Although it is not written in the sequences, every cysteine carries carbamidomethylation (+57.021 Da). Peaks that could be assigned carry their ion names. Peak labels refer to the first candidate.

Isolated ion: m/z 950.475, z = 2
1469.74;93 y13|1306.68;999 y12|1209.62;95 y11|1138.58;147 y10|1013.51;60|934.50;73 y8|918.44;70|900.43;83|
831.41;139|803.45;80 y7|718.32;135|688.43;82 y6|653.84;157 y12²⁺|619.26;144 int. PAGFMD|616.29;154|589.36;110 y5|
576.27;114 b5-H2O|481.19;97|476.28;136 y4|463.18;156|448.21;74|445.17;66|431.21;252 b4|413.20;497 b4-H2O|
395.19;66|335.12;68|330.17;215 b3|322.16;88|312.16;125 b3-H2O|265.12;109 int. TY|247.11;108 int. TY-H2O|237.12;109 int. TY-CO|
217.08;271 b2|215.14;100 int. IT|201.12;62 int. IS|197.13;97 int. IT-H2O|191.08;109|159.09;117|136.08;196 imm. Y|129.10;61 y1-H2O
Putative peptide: TDITYPAGFMDVISIEK
Posterior probability: 99%
PTMs: none
Chemical formula: C86H134N18O28S
Theoretical neutral mass: 1898.9336 Da
Explained intensity: 75%
Bonds covered: 11 of 16
Residues the ladder does not order: T1-D2, G8-F9, S14-K17

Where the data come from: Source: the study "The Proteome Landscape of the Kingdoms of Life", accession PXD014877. Sample conditions: organism: Gallus gallus; fraction: high-pH fraction 7. Digest: trypsin. Instrument used: Q Exactive. Fragmentation used: HCD.